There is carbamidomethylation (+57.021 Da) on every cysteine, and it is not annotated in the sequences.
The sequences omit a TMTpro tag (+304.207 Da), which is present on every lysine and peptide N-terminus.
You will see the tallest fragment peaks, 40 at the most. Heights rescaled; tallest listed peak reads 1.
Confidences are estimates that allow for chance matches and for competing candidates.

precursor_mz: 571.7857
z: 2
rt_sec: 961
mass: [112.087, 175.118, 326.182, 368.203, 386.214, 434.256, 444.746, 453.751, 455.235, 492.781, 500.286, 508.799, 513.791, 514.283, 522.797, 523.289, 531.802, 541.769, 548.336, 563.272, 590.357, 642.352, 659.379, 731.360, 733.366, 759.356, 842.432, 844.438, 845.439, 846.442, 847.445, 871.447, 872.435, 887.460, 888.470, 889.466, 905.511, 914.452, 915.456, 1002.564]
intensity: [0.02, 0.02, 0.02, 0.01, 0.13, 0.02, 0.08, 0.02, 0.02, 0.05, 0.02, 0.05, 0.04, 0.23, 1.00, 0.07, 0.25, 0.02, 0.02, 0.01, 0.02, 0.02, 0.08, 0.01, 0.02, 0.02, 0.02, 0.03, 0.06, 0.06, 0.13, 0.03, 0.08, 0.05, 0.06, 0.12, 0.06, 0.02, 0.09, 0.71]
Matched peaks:
y1 +R: 175.12
y4 +PGG: 386.21
b1 +E: 434.26
b2 +R: 590.36
y4-H2O: 368.20
y5-H3PO4: 455.24
b3-H3PO4: 659.38
prec-H3PO4 2+: 522.80
prec-NH3 2+: 563.27
Imm-R-NH3: 112.09
Top hit: ERS(+79.97)PGGR
Certainty: high, 98%
Close rivals: none in contention
PTMs: phosphorylation on S3
Calculated monoisotopic mass: 1141.5566 Da
Error: +0.2 ppm
Share of listed intensity explained: 35%
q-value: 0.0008
Observed mass: 1141.557 Da

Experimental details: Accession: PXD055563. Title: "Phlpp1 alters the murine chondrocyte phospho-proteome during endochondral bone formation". The sample under study is from Mus musculus. Sample conditions: material: chondrocytes; extract: phosphopeptide enriched (Fe-NTA); fraction: 05. Digestion enzyme: trypsin. The mass spectrometer used for acquisition was Orbitrap Fusion Lumos.